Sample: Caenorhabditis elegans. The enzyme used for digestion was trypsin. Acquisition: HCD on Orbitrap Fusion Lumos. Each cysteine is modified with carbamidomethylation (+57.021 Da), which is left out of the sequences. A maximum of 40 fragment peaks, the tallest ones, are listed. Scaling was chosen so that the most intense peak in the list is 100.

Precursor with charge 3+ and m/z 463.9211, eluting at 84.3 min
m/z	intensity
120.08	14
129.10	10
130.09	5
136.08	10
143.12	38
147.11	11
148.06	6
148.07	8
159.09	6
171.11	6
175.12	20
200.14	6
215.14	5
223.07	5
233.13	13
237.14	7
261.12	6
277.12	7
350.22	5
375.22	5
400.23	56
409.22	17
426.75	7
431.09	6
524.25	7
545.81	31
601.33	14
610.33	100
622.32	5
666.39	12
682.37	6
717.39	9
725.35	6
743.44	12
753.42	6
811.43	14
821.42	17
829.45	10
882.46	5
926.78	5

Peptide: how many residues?
Length: 12 residues.

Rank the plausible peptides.
GIEIRPSIDAYR
Match probability: 0.99

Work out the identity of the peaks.
imm(Y) at 136.08 | a(2) at 143.12 | b(2) at 171.11 | y(1) at 175.12 | y(3) at 409.22 | y(4) at 524.25 | y(9)^2 at 545.81 | y(10)-H2O^2 at 601.33 | y(10)^2 at 610.33 | y(7) at 821.42

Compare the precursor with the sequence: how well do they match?
Against the calculated m/z of 463.9210, the error is +0.2 ppm.

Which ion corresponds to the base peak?
You are looking at y(10)^2 at m/z 610.33, which corresponds to the last 10 residues (EIRPSIDAYR), charge 2+.

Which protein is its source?
DZF domain-containing protein (CELE_R11H6.5, O62349), residues 364 to 375.